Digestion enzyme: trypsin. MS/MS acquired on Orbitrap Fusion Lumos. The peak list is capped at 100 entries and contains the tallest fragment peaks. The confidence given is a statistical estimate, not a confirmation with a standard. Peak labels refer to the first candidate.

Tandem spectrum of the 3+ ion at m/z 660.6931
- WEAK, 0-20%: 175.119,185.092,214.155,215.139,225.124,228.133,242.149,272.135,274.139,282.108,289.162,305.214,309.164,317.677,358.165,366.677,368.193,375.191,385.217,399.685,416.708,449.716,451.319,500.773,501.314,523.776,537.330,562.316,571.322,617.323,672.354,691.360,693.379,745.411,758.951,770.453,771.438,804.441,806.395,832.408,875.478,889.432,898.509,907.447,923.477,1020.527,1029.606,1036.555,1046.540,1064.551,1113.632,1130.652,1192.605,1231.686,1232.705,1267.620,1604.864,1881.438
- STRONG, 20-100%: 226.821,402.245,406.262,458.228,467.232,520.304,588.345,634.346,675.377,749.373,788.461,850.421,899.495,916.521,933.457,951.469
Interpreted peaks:
y1 175.119
y2 289.162
y3 402.245
y4 501.314
y5 588.345
y6 675.377
y7 788.461
y8 916.521
y9 1029.606
y10 1130.652
b1 406.262
b2 520.304
b3 634.346
b4 749.373
b5 850.421
b6 951.469
b7 1064.551
b8 1192.605
y2-17 272.135
y3-17 385.217
y5-17 571.322
y7-18 770.453
y7-17 771.438
y8-18 898.509
y8-17 899.495
y10-17 1113.632
b3-17 617.323
b5-18 832.408
b6-18 933.457
b7-18 1046.540
a6 923.477
a7 1036.555
internal-LQ-28 214.155
internal-TL 215.139
internal-LN 228.133
internal-LQ 242.149
internal-SSV 274.139
cleaved tag 305.214
ID: [+304.2071]-TNNDTTLQLSSVLNR - 0.99
Mods: a TMTpro tag on the N-terminus; Backbone bonds with an ion: 14 of 14; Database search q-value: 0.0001; Precursor neutral mass: 1979.057 Da